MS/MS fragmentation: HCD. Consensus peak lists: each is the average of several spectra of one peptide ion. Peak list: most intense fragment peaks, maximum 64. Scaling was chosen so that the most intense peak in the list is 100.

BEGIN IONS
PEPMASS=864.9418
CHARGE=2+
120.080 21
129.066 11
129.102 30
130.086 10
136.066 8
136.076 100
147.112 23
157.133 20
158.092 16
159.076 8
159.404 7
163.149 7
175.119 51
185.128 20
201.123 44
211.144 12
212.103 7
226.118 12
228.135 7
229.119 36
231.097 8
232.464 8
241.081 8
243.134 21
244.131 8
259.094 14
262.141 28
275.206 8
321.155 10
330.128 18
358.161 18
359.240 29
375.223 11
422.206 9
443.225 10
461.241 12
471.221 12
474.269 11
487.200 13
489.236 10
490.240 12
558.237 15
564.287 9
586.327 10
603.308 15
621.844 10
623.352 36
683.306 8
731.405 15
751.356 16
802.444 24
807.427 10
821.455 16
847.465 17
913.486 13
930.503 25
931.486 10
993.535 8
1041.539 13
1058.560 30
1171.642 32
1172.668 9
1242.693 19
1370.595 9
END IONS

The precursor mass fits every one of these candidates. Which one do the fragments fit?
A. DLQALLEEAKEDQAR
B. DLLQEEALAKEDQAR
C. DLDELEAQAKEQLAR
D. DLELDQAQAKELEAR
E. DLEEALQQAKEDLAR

E, peptide DLEEALQQAKEDLAR. The b and y ion matches total 4 for A, 5 for B, 5 for C, 4 for D and 17 for E.

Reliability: confident, 99%
Annotation:
175.119	y_1
359.240	y_3
474.269	y_4
603.308	y_5
731.405	y_6
802.444	y_7
930.503	y_8
1058.560	y_9
1171.642	y_10
586.327	y_10++
1242.693	y_11
621.844	y_11++
807.427	y_14++
229.119	b_2
358.161	b_3
487.200	b_4
558.237	b_5
158.092	y_1-NH3
913.486	y_8-NH3
1041.539	y_9-NH3
201.123	a_2
157.133	int AL-CO
185.128	int AL
231.097	int EE-CO
241.081	int EE-H2O
243.134	int LE
259.094	int EE
330.128	int EEA